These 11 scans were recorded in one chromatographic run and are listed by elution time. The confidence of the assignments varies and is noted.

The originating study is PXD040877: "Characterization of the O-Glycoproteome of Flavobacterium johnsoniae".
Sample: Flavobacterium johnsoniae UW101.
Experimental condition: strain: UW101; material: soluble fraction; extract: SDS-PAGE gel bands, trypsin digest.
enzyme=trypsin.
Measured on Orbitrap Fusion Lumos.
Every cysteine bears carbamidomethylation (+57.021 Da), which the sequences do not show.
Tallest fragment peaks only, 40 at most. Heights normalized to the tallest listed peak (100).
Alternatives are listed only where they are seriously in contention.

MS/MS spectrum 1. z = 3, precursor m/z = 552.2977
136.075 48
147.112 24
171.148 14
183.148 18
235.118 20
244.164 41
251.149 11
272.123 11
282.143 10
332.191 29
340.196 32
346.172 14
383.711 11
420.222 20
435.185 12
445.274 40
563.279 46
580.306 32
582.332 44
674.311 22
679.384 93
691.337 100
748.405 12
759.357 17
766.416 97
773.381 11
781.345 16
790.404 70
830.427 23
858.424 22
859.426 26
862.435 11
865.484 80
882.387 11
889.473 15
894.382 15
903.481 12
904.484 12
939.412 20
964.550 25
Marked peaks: Y immonium (136.075); y1 (147.112); int(PH) (235.118); int(HI) (251.149); int(E[Methyl]Q) (272.123); b5++ (282.143); y3 (332.191); y6++ (340.196); b6++ (346.172); y7++ (383.711); b4 (420.222); int(YE[Methyl]Q) (435.185); y4 (445.274); b5 (563.279); y5 (582.332); b6-NH3 (674.311); y6 (679.384); b6 (691.337); y7-H2O (748.405); y7 (766.416); b7-NH3 (773.381); b7 (790.404); y8 (865.484); b8 (889.473); y9 (964.550)
Rank 1: KAGYE[Methyl]QVVSPHIGQK
Confidence: 0.90
Mods: methylation on E5
Calculated mass: 1653.8839 Da
Matched intensity: 76%
Species: Flavobacterium johnsoniae

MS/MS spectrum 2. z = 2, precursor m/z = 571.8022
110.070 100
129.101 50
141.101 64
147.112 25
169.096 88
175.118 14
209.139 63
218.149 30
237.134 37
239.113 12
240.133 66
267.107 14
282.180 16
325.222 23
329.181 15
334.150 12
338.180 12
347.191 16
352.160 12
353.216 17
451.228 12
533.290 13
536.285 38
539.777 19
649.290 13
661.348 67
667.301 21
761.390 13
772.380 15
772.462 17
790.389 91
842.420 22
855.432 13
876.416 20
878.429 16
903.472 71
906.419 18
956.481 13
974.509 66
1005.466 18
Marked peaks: y1-H2O (129.101); a2 (141.101); y1 (147.112); b2 (169.096); y2 (218.149); b3 (240.133); int(PAI) (282.180); a4 (325.222); y3-H2O (329.181); y3 (347.191); b4 (353.216); y5 (533.290); y11++ (536.285); y7 (661.348); y8-H2O (772.380); y8 (790.389); y9 (903.472); y10 (974.509)
Rank 1: APAIEGASVEAK
Confidence: 0.99
Mods: none
Calculated mass: 1141.5979 Da
Matched intensity: 61%
Species: Flavobacterium johnsoniae

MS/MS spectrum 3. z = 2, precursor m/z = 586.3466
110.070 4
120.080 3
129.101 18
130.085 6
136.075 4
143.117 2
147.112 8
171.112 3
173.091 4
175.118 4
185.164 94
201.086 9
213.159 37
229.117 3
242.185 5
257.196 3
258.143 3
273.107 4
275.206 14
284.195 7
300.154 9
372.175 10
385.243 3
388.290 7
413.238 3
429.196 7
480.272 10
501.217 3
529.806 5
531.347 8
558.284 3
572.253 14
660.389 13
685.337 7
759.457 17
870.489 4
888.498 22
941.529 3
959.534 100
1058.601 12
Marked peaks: y1-H2O (129.101); y1-NH3 (130.085); int(VA-CO) (143.117); y1 (147.112); int(VA) (171.112); int(AE-CO) (173.091); a2 (185.164); int(AE) (201.086); b2 (213.159); int(EV) (229.117); int(IK) (242.185); y2-H2O (257.196); int(EE[Methyl]) (273.107); y2 (275.206); b3 (284.195); int(VAE) (300.154); int(VEE[Methyl]) (372.175); a4 (385.243); y3 (388.290); b4 (413.238); int(AEVE) (429.196); y8++ (480.272); int(EVEE[Methyl]) (501.217); y9++ (529.806); y4 (531.347); y5 (660.389); y6 (759.457); y7-H2O (870.489); y7 (888.498); y8-H2O (941.529); y8 (959.534); y9 (1058.601)
Rank 1: IVAEVEE[Methyl]IKK
Confidence: 0.85
Mods: methylation on E7
Calculated mass: 1170.6860 Da
Matched intensity: 91%
Species: Flavobacterium johnsoniae

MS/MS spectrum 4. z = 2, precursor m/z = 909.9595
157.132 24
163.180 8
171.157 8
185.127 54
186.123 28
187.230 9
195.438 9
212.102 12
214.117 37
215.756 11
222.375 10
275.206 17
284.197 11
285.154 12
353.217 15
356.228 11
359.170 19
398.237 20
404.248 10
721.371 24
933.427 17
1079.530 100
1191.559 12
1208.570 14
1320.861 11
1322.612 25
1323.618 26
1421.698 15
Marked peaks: a2 (157.132); b2 (185.127); int(VN-CO) (186.123); int(PN) (212.102); int(VN) (214.117); y2 (275.206); b3 (284.197); int(AVN) (285.154); int(PNF) (359.170); b4 (398.237); y3 (404.248); y6 (721.371); y9 (1079.530); y10 (1208.570); y11 (1322.612); y11 iso1 (1323.618)
Rank 1: LAVNVNQ[Deamidated]PNFSTEEKK
Confidence: 0.80
Not ruled out: LAVNVN[Deamidated]QPNFSTEEKK (prob. 0.15)
The doubt is over which residue is modified.
Species: Flavobacterium johnsoniae

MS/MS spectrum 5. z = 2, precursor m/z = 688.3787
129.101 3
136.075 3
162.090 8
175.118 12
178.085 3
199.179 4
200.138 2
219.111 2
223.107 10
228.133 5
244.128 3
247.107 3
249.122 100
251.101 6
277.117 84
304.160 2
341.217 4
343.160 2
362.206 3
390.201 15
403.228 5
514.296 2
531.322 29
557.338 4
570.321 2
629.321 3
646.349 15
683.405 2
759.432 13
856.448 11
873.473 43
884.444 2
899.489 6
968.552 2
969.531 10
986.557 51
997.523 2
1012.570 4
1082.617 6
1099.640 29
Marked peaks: Y immonium (136.075); y1 (175.118); int(IN-CO) (200.138); int(IN) (228.133); int(DK) (244.128); a2 (249.122); b2 (277.117); y2 (304.160); int(IIN) (341.217); int(NID) (343.160); a3 (362.206); b3 (390.201); y3 (403.228); y4-NH3 (514.296); y4 (531.322); y5-NH3 (629.321); y5 (646.349); y6 (759.432); y7-NH3 (856.448); y7 (873.473); y8-H2O (968.552); y8-NH3 (969.531); y8 (986.557); y9-NH3 (1082.617); y9 (1099.640)
Rank 1: [Delta:H(2)C(2)]-SYIINIDKVER
Confidence: 0.80

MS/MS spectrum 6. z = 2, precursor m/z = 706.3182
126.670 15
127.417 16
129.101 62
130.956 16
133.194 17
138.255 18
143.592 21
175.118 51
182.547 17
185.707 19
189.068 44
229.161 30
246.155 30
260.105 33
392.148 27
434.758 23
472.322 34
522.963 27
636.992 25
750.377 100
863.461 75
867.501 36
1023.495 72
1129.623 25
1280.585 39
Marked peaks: y1 (175.118); b2 (189.068); y2 (246.155); b3 (260.105); int(IM[Dioxidation]D) (392.148); y4 (472.322); y6 (750.377); y7 (863.461); y8 (1023.495); y11 (1280.585)
Rank 1: MGAECIM[Dioxidation]DLLAR
Confidence: 0.85
Mods: dioxidation on M7
Calculated mass: 1410.6305 Da
Matched intensity: 58%
Species: Flavobacterium johnsoniae

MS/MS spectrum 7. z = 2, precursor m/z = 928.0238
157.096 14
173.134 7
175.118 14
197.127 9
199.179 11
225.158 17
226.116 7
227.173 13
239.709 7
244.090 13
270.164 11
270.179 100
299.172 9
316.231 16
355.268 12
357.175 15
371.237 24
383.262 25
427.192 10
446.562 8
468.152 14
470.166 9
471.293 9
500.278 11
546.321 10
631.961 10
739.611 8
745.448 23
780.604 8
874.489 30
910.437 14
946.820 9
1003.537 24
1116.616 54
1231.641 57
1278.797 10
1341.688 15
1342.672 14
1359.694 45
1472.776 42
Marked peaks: b2 (157.096); y1 (175.118); int(LI-CO) (199.179); int(LI) (227.173); int(QD) (244.090); b3 (270.179); a4 (355.268); int(IQD) (357.175); b4 (383.262); y4-H2O (500.278); y6 (745.448); y7 (874.489); y8 (1003.537); y9 (1116.616); y10 (1231.641); y11-H2O (1341.688); y11-NH3 (1342.672); y11 (1359.694); y12 (1472.776)
Rank 1: GVLIIQDLEEAK[Dimethyl]TELR
Confidence: 0.35
Not ruled out: GVLIIQDLEEAKTELR[Dimethyl] (prob. 0.25)
The doubt is over which residue is modified.

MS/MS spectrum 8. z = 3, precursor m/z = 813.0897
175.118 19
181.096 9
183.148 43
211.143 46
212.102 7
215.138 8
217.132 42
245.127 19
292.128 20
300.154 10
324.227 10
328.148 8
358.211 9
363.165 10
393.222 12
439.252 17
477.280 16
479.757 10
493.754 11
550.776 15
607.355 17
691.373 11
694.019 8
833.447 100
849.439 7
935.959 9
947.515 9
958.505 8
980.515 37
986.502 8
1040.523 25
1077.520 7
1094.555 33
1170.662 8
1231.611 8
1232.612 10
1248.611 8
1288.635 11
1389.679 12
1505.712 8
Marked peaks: y1 (175.118); a2 (183.148); b2 (211.143); int(TI) (215.138); int(PF-CO) (217.132); int(PF) (245.127); int(PLL) (324.227); int(PET) (328.148); b3 (358.211); y3 (393.222); int(PLLH[Oxidation]) (477.280); y5 (607.355); int(PLLH[Oxidation]VD) (691.373); y18+++ (694.019); y7 (833.447); y8 (980.515); y18++ (1040.523); y9 (1094.555); y10 (1231.611); y10 iso1 (1232.612); y11 (1288.635); y12 (1389.679)
Rank 1: IPFPLLH[Oxidation]VDTGHNFPETIAFR
Confidence: 0.50
Not ruled out: IPFP[Oxidation]LLHVDTGHNFPETIAFR (prob. 0.20)
The doubt is over which residue is modified.

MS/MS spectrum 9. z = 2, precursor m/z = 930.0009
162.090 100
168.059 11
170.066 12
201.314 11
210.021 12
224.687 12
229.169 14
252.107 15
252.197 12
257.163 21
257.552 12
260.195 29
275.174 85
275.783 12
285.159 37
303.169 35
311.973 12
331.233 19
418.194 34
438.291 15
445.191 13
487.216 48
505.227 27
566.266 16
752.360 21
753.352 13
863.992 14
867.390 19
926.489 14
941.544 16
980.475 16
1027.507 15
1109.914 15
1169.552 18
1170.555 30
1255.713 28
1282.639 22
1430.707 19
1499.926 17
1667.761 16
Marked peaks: a1 (162.090); int(HN) (252.107); y2 (260.195); a2 (275.174); b2-H2O (285.159); b2 (303.169); y3 (331.233); b3 (418.194); b4-H2O (487.216); b4 (505.227); y8 (941.544); b10 (1169.552); y11 (1255.713); b11 (1282.639)
Rank 1: [Acetyl]-FLDSVNSLHNIFVAIK
Confidence: 0.85
Mods: acetylation on the N-terminus
Calculated mass: 1857.9989 Da
Matched intensity: 57%
Species: Flavobacterium johnsoniae

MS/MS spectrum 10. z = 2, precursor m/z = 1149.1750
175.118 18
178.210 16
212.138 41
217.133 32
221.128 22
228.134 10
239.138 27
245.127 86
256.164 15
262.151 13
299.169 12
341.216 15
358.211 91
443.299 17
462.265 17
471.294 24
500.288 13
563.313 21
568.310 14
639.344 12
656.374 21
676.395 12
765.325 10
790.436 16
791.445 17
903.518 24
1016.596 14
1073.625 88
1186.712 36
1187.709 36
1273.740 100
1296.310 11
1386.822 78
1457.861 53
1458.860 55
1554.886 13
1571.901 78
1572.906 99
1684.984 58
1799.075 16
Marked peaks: y1 (175.118); int(PF-CO) (217.133); int(LN) (228.134); b2-NH3 (239.138); int(PF) (245.127); b2 (256.164); y2 (262.151); int(LNA) (299.169); int(LLN) (341.216); y3-NH3 (358.211); y4 (462.265); int(PFLL) (471.294); b4 (500.288); y5 (563.313); int(PFLLNA) (656.374); y6 (676.395); y7 (790.436); y8 (903.518); y9 (1016.596); y10 (1073.625); y11 (1186.712); y11 iso1 (1187.709); y12 (1273.740); y13 (1386.822); y14 (1457.861); y14 iso1 (1458.860); y15-NH3 (1554.886); y15 (1571.901); y15 iso1 (1572.906); y16 (1684.984)
Rank 1: [Delta:H(2)C(2)]-TKPFLLNALSLGIINLTSLSR
Confidence: 0.70

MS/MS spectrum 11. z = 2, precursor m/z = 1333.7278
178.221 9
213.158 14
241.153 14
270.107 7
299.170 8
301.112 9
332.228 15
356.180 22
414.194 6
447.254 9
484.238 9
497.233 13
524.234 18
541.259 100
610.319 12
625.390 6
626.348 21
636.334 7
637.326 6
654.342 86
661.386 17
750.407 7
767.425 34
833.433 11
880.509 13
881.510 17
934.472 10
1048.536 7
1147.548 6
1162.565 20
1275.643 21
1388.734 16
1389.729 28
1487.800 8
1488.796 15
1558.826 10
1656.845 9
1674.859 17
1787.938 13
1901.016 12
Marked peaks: a2 (213.158); b2 (241.153); int(QGL) (299.170); int(DQG) (301.112); y3 (332.228); b3 (356.180); int(LDQG) (414.194); y4 (447.254); b4 (484.238); b5-NH3 (524.234); b5 (541.259); a6 (626.348); b6-H2O (636.334); b6 (654.342); y6 (661.386); b7-NH3 (750.407); b7 (767.425); y8 (833.433); b8 (880.509); y9 (934.472); y11 (1162.565); y12 (1275.643); y13 (1388.734); y14 (1487.800); y15 (1558.826); y16-NH3 (1656.845)
Rank 1: [Delta:H(2)C(2)]-TLDQGLILLDAVILNNTGDTIDGKK
Confidence: 0.90
Mods: an acetaldehyde adduct on the N-terminus
Calculated mass: 2665.4538 Da
Matched intensity: 75%
Species: Flavobacterium johnsoniae